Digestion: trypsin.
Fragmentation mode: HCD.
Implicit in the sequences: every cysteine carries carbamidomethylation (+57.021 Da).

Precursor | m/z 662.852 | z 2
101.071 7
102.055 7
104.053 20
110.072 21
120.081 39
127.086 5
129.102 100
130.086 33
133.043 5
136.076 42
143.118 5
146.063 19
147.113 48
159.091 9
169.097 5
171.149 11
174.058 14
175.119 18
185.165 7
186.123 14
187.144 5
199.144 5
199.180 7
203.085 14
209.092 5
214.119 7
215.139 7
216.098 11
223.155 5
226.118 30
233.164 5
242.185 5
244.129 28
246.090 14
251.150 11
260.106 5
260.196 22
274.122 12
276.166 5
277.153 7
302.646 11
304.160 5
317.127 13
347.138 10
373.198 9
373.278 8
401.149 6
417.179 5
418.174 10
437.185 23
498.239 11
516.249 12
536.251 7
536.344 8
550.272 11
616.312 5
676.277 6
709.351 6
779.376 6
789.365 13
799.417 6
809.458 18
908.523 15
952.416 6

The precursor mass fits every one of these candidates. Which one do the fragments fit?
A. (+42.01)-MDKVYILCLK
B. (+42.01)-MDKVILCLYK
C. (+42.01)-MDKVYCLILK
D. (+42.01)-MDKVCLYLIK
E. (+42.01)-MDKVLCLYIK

Best fit: D
Matches (b and y ions) = 7 for A, 6 for B, 9 for C, 12 for D and 9 for E.

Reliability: secure
Peak assignments: immonium M at 104.053, y1-H2O at 129.102, y1-NH3 at 130.086, immonium C(cam) at 133.043, immonium Y at 136.076, a1 at 146.063, y1 at 147.113, b1 at 174.058, y2-H2O at 242.185, y2 at 260.196, y3 at 373.278, b3 at 417.179, CLY internal at 437.185, b4-H2O at 498.239, b4 at 516.249, VCLY internal at 536.251, y4 at 536.344, CLYL internal at 550.272, b5 at 676.277, b6 at 789.365, y6 at 809.458, y7 at 908.523, b7 at 952.416